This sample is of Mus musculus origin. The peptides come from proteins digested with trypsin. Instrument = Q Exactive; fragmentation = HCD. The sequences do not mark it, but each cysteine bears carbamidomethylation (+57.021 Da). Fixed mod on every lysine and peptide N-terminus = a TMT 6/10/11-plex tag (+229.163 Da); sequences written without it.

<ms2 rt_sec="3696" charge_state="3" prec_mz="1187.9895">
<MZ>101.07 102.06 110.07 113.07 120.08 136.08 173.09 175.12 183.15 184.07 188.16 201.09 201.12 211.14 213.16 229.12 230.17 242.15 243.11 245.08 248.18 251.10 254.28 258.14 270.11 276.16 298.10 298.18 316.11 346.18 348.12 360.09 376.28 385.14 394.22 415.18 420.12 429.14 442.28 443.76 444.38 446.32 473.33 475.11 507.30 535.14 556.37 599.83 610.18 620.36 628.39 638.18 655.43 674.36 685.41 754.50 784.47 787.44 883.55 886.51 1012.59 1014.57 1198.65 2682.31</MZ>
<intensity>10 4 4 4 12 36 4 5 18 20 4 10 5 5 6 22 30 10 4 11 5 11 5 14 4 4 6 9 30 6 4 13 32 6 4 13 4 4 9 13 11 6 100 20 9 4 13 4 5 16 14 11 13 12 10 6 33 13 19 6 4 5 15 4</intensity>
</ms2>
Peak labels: 376.28: y1 +K, 473.33: y2 +P, 620.36: y3 +M(ox), 628.39: b4, 685.41: b5 +G, 784.47: b6 +V, 883.55: b7 +V, 1012.59: b8 +E, 1198.65: b10 +AD, 556.37: y3-CH4SO, 655.43: y4-CH4SO, 754.50: y5-CH4SO, 298.10: internal EAD-H2O, 298.18: internal PIS, 316.11: internal EAD, 346.18: internal VVM(ox), 415.18: internal VEAD, 101.07: immonium Q, 102.06: immonium E, 120.08: immonium F, 136.08: immonium Y, 230.17: cleaved tag
Top candidate: GLIDGVVEADLVEALQEFGPISYVVVM(ox)PK (good, 90%)
Mods: oxidation on M27
Chemical formula: C158[13C]8H267N33[15N]2O48S
Calculated mass: 3560.9458 Da
Bond coverage: 9 of 28
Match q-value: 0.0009
From protein: Heterogeneous nuclear ribonucleoprotein L (Hnrnpl, Q8R081)
Position in protein: 105-133
Precursor neutral mass: 3560.947 Da
Stretches of unproven order: G1-D4, A9-D10, L11-V26